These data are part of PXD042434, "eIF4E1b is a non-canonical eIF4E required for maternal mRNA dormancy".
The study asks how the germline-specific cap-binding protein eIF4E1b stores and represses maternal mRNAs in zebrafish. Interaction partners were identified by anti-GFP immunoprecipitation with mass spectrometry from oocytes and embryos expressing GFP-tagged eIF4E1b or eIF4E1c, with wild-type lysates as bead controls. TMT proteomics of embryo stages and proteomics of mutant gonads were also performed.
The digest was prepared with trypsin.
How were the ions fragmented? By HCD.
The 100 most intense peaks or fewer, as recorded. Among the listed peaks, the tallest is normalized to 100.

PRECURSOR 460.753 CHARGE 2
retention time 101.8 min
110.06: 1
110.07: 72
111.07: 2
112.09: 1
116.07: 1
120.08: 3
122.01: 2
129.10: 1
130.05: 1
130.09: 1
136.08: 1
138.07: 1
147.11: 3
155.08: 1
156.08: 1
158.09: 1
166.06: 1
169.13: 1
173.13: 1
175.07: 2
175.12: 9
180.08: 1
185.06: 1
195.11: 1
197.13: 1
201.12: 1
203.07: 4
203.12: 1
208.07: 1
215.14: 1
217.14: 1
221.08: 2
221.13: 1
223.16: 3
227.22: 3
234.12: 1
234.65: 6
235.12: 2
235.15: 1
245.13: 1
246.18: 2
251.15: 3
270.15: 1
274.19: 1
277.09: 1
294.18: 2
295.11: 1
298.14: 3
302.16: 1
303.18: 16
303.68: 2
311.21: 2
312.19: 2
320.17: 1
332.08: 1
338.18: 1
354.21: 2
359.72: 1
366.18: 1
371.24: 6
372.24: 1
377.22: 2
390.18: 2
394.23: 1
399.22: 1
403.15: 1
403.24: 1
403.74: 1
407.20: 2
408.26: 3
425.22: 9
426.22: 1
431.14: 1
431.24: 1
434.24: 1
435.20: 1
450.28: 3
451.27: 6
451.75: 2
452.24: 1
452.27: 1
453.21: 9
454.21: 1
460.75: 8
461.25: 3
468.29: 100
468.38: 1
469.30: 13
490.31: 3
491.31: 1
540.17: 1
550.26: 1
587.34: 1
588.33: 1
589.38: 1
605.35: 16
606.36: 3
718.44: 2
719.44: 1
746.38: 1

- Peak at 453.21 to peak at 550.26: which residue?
  It works out to 97.05, which fits proline (P) (residue mass 97.05).

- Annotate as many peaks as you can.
  175.12 y1 +R, 274.19 y2 +V, 371.24 y3 +P, 468.29 y4 +P, 234.65 y4^2+, 605.35 y5 +H, 303.18 y5^2+, 718.44 y6 +L, 359.72 y6^2+, 403.24 y7^2+ +S, 203.07 b2 +DS, 453.21 b4 +LH, 550.26 b5 +P, 746.38 b7 +PV, 158.09 y1-NH3, 354.21 y3-NH3, 450.28 y4-H2O, 451.27 y4-NH3, 588.33 y5-NH3, 394.23 y7-H2O^2+, 185.06 b2-H2O, 298.14 b3-H2O, 435.20 b4-H2O, 175.07 a2, 425.22 a4, 451.75 precursor-H2O^2+, 452.24 precursor-NH3^2+, 460.75 precursor^2+, 169.13 int. PV-CO, 173.13 int. SL-CO, 195.11 int. PP, 197.13 int. PV, 201.12 int. SL, 223.16 int. LH-CO, 235.12 int. HP, 251.15 int. LH, 320.17 int. SLH-H2O, 338.18 int. SLH, 431.24 int. HPPV, 110.07 H immonium, 112.09 R-NH3 immonium, 111.07 H immonium iso1, 235.15 y4^2+ iso1, 303.68 y5^2+ iso1, 372.24 y3 iso1, 403.74 y7^2+ iso1, 426.22 a4 iso1, 452.27 y4-NH3 iso1, 454.21 b4 iso1, 461.25 precursor^2+ iso1, 469.30 y4 iso1, 606.36 y5 iso1, 719.44 y6 iso1

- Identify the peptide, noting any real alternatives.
  DSLHPPVR, probability 0.99

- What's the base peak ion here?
  The identity of the m/z 468.29 peak is y4: the last 4 residues (PPVR), charge 1+.